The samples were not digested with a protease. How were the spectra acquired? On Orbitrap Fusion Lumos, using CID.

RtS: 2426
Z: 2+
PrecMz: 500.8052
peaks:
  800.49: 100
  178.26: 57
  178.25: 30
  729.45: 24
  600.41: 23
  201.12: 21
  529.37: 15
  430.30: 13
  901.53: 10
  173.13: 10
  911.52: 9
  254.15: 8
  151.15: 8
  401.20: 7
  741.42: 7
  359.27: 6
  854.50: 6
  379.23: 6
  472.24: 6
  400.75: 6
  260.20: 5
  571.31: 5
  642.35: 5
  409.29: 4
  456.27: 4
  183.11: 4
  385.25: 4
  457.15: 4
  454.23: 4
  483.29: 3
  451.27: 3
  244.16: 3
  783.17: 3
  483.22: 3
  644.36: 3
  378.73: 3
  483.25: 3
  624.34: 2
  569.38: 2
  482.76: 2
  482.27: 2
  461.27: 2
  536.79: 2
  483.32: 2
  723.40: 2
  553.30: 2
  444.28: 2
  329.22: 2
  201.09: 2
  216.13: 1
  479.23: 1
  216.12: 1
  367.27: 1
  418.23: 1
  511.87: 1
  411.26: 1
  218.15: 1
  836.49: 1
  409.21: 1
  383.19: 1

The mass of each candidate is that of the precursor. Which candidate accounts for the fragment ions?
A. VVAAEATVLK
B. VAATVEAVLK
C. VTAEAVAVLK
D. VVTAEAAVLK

C, which is VTAEAVAVLK. Matching the b and y ions to the spectrum gives 7 for A, 9 for B, 17 for C and 9 for D.

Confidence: 99%
Peak assignments:
800.49: y8
729.45: y7
600.41: y6
201.12: b2
529.37: y5
430.30: y4
901.53: y9
173.13: a2
254.15: b3-H2O
401.20: b4
741.42: b8
359.27: y3
854.50: b9
472.24: b5
400.75: y8++
260.20: y2
571.31: b6
642.35: b7
183.11: b2-H2O
454.23: b5-H2O
451.27: y9++
244.16: a3
624.34: b7-H2O
723.40: b8-H2O
553.30: b6-H2O
201.09: internal AE
836.49: b9-H2O
383.19: b4-H2O